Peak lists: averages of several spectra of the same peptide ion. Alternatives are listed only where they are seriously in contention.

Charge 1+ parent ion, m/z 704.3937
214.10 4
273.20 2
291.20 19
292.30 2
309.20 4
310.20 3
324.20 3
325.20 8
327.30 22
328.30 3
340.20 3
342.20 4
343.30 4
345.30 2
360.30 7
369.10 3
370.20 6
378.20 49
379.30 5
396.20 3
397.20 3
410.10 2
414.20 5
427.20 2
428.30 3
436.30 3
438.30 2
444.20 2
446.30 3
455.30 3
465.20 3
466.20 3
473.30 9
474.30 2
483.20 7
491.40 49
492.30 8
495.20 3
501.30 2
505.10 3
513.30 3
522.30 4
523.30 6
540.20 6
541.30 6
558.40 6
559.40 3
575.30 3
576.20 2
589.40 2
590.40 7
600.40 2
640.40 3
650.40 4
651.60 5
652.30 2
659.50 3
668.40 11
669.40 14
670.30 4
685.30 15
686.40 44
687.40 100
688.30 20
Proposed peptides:
1) NVLSSGK (almost certain)
Modified residues: none | Bond coverage: 3 of 6 | Taxon: Escherichia coli | Residues the ladder does not order: N1-V2, S5-K7
Interpreted peaks:
291.20 → y3
378.20 → y4
491.40 → y5
327.30 → b3
473.30 → a5 or y5-H2O
686.40 → precursor-H2O
687.40 → precursor-NH3
379.30 → y4 M+1
492.30 → y5 M+1

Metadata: The sample was prepared from Escherichia coli. The fragments were produced by CID. Fragment masses are of low resolution, good to about 0.5 m/z.